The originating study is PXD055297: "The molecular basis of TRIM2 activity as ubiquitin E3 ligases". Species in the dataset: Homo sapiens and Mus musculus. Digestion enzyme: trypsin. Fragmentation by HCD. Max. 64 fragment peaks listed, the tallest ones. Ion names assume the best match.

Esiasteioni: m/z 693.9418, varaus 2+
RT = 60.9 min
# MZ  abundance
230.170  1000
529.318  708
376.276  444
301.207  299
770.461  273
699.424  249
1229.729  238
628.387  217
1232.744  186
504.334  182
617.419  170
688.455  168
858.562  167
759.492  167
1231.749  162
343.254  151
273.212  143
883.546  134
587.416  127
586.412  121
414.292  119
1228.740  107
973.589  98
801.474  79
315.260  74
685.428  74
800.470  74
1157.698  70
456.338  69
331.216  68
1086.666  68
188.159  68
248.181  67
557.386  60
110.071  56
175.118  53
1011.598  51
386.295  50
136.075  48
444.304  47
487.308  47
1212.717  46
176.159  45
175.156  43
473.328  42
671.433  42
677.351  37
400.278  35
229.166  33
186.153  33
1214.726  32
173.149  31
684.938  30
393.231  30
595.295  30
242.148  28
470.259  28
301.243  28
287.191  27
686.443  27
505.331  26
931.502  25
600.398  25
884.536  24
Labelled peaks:
y1 376.276
y2 504.334
y3 617.419
y4 688.455
y5 759.492
y6 858.562
y7 973.589
y8 1086.666
b1 301.207
b2 414.292
b3 529.318
b4 628.387
b5 699.424
b6 770.461
b7 883.546
b8 1011.598
y2-NH3 487.308
y3-NH3 600.398
y4-NH3 671.433
a1 273.212
a2 386.295
prec-H2O++ 684.938
prec-NH3++ 685.428
int. LQ 242.148
tag ion 230.170
Possible peptides:
1. (tmt)-ALDVAALQK(tmt) | 99%
Chemical formula: C57[13C]8H113N13[15N]2O17
Monoisotopic mass: 1385.8648 Da
Backbone bonds with an ion: 8 of 8
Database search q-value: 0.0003
Protein's organism: Mus musculus